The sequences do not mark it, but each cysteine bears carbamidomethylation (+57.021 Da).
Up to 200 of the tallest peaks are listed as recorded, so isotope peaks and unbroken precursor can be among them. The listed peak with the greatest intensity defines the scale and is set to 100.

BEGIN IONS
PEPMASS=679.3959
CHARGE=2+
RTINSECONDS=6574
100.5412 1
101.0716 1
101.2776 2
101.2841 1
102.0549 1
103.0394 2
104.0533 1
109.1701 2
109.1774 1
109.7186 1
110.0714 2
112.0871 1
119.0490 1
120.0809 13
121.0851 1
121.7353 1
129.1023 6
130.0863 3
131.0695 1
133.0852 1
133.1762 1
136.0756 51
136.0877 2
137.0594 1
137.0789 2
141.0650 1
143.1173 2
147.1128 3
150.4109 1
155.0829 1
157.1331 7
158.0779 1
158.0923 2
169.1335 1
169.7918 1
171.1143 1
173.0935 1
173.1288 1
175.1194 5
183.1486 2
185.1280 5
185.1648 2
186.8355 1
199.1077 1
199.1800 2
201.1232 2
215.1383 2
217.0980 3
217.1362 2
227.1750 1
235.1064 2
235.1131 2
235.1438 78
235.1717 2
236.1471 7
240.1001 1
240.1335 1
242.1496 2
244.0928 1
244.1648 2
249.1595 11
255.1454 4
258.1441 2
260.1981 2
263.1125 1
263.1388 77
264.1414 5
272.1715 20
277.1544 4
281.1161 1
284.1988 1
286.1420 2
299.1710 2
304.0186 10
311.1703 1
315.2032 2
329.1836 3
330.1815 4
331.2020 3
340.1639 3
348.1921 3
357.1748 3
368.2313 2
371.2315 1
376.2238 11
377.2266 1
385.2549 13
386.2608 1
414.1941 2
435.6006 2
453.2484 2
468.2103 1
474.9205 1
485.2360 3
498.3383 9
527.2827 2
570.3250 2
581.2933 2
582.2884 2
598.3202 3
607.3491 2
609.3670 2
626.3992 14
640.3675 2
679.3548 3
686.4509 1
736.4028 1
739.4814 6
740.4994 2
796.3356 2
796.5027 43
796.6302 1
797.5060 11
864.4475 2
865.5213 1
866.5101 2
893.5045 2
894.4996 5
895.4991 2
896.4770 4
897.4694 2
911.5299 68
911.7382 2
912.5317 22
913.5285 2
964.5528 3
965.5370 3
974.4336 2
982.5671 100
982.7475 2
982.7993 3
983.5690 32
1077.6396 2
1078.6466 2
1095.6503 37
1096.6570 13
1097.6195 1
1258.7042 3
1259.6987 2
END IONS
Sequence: VYIAN[Deamidated]GLQILPR - 0.99
Modified residues: deamidation on N5 | Calculated monoisotopic mass: 1356.7765 Da | Intensity explained: 79% | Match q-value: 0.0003 | Precursor neutral mass: 1356.777 Da | Residues whose order the peaks leave open: none
What each peak is: 175.1194 is y1; 272.1715 is y2; 385.2549 is y3; 498.3383 is y4; 626.3992 is y5; 739.4814 is y6; 796.5027 is y7; 911.5299 is y8; 982.5671 is y9; 1095.6503 is y10; 1258.7042 is y11; 263.1388 is b2; 376.2238 is b3; 158.0923 is y1-NH3; 255.1454 is y2-NH3; 368.2313 is y3-NH3; 609.3670 is y5-NH3; 894.4996 is y8-NH3; 965.5370 is y9-NH3; 235.1438 is a2; 143.1173 is int. GL-CO; 157.1331 is int. IA-CO; 171.1143 is int. GL; 185.1280 is int. IA; 199.1800 is int. IL-CO; 227.1750 is int. IL; 242.1496 is int. LQ; 244.0928 is int. AN[Deamidated]G; 249.1595 is int. YI-CO; 277.1544 is int. YI; 286.1420 is int. N[Deamidated]GL; 299.1710 is int. GLQ; 348.1921 is int. YIA; 357.1748 is int. IAN[Deamidated]G; 101.0716 is imm(Q); 112.0871 is imm(R-NH3); 136.0756 is imm(Y); 137.0789 is imm(Y) isotope; 236.1471 is a2 isotope; 264.1414 is b2 isotope; 377.2266 is b3 isotope; 386.2608 is y3 isotope; 797.5060 is y7 isotope; 895.4991 is y8-NH3 isotope; 912.5317 is y8 isotope; 913.5285 is y8 2nd isotope; 983.5690 is y9 isotope; 1096.6570 is y10 isotope; 1259.6987 is y11 isotope

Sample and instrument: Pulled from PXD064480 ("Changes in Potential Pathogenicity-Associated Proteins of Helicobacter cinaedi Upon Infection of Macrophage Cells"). Sample origin: Helicobacter cinaedi CCUG 18818 = ATCC BAA-847. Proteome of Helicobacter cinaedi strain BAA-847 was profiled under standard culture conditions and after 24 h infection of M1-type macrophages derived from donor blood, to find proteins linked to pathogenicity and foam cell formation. Sample conditions: strain: ATCC BAA-847. The protein sample was treated with trypsin for digestion. The instrument used was Q Exactive HF.